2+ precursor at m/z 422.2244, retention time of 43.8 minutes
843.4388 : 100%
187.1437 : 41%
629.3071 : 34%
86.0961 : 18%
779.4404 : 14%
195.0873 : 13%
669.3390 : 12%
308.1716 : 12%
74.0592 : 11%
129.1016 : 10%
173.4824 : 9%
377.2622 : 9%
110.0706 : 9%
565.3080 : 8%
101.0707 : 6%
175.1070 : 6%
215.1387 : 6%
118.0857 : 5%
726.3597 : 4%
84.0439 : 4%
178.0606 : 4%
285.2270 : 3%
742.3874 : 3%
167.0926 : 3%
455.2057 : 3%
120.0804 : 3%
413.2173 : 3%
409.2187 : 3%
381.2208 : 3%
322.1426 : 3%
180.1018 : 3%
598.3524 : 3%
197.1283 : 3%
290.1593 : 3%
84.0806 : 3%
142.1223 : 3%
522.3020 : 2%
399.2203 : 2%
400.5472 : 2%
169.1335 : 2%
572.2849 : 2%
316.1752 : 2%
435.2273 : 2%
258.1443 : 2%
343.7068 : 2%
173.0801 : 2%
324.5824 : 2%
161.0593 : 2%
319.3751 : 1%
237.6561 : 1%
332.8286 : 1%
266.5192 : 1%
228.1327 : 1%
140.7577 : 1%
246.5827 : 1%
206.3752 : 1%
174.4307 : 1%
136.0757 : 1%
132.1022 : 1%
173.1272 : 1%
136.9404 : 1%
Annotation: 118.0857 y1 | 175.1070 y2 | 322.1426 y3 | 435.2273 y4 | 572.2849 y5 | 629.3071 y6 | 742.3874 y7 | 215.1387 b2 | 409.2187 b4 | 522.3020 b5 | 669.3390 b6 | 726.3597 b7 | 258.1443 y3-CH4SO | 565.3080 y6-CH4SO | 197.1283 b2-H2O | 74.0592 a1 | 187.1437 a2 | 381.2208 a4 | 413.2173 p-H2O^2 | 843.4388 p | 167.0926 int GH-CO | 195.0873 int GH | 308.1716 int LGH | 455.2057 int GHLM(ox) | 86.0961 Imm-L/I | 110.0706 Imm-H
Rank 1: TLGHLM(ox)GV
ID confidence: confident
Mods: oxidation on M6
Bond coverage: 7 of 7
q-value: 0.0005
Source protein: Phenylalanine--tRNA ligase alpha subunit (FARSA, Q9Y285)
Measured neutral mass: 842.434 Da

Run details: The sample comes from Homo sapiens. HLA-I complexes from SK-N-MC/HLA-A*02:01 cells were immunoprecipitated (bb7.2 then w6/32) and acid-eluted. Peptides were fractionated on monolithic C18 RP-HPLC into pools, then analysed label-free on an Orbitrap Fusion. Sample details: run type: fraction series; strain: SK-N-MC expressing HLA-A*02:01; material: cells; health: Ewing sarcoma; treatment: untreated; extract: HLA class I peptides (bb7.2 immunoprecipitation); fraction: 2. The peptides were analyzed without enzymatic digestion. Measured on Orbitrap Fusion.